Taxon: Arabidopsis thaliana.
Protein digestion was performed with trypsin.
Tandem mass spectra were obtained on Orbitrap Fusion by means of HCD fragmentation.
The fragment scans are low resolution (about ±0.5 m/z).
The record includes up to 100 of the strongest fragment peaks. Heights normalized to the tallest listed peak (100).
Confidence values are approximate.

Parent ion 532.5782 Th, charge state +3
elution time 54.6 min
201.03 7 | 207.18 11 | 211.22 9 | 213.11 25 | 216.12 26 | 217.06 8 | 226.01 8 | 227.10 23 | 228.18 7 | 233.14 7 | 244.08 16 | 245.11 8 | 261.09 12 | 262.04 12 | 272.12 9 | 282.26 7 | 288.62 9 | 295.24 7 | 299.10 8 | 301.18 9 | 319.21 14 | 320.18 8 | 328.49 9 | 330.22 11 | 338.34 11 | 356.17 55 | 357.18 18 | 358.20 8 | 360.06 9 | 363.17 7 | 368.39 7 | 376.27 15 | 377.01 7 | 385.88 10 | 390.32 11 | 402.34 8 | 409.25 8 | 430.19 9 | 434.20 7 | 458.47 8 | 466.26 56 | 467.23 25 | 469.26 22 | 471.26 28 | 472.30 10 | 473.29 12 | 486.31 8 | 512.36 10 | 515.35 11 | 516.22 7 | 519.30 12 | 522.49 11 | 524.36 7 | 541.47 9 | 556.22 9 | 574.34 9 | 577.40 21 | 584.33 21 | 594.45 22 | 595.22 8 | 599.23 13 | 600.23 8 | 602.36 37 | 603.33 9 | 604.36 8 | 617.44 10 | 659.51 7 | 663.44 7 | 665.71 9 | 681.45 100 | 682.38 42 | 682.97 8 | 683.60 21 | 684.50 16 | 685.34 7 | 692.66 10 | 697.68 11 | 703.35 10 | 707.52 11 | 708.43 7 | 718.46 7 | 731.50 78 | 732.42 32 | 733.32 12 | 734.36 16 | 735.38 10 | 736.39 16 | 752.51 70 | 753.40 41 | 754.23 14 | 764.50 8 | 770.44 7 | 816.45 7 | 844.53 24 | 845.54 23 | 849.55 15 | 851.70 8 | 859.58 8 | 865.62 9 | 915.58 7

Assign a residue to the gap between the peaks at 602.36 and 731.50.
The match is glutamate (E): gap 129.14, residue mass 129.04.

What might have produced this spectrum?
DPYPEEIASQFGDK
Reliability: 99%
Next best: none

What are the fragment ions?
681.45 -> y6 | 731.50 -> b6 | 752.51 -> y7 | 466.26 -> y4 | 682.38 -> y6+i | 753.40 -> y7+i | 602.36 -> b5 | 732.42 -> b6+i | 844.53 -> b7 | 594.45 -> y5 | 577.40 -> y5-NH3 | 584.33 -> b5-H2O | 376.27 -> b3 | 319.21 -> y3 | 473.29 -> b4 | 692.66 -> y12^2 | 865.62 -> y8 | 574.34 -> a5 | 603.33 -> b5+i | 458.47 -> b8^2 | 377.01 -> y7^2 | 663.44 -> y6-H2O | 915.58 -> b8

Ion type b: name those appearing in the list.
b3, b4, b5, b6, b7 and b8.